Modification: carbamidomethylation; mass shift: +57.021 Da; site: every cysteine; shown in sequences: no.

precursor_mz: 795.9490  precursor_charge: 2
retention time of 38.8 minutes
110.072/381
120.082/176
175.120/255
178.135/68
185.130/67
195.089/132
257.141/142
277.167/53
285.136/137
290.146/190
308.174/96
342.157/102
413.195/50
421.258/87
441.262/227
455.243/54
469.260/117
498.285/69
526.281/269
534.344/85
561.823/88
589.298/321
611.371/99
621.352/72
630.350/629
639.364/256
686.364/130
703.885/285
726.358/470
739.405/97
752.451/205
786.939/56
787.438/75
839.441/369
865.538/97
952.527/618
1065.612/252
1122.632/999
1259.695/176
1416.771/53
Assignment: LAFHGILLHGLEDR - very strong, 99%
Modified residues: none | Calculated mass: 1589.8678 Da | Error: +9.8 ppm | Matched intensity: 96% | Backbone bonds with an ion: 11 of 13 | Observed mass: 1589.883 Da | Order not fixed by the main ion series: G10-E12
Interpreted peaks: 110.072 = H immonium; 120.082 = F immonium; 175.120 = y1; 185.130 = b2; 195.089 = int. HG; 257.141 = int. FH-CO; 285.136 = int. FH; 290.146 = y2; 308.174 = int. HGI; 342.157 = int. FHG; 413.195 = int. AFHG; 421.258 = int. HGIL; 441.262 = a4; 455.243 = int. FHGI; 469.260 = b4; 498.285 = a5; 526.281 = b5; 561.823 = y10²⁺; 589.298 = y5; 611.371 = a6; 621.352 = b6-H2O; 630.350 = y11²⁺; 639.364 = b6; 703.885 = y12²⁺; 726.358 = y6; 739.405 = y13²⁺; 752.451 = b7; 786.939 = p-H2O²⁺; 787.438 = p-NH3²⁺; 839.441 = y7; 865.538 = b8; 952.527 = y8; 1065.612 = y9; 1122.632 = y10; 1259.695 = y11; 1416.771 = b13

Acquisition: Digestion enzyme: trypsin. Acquisition was done on Q Exactive.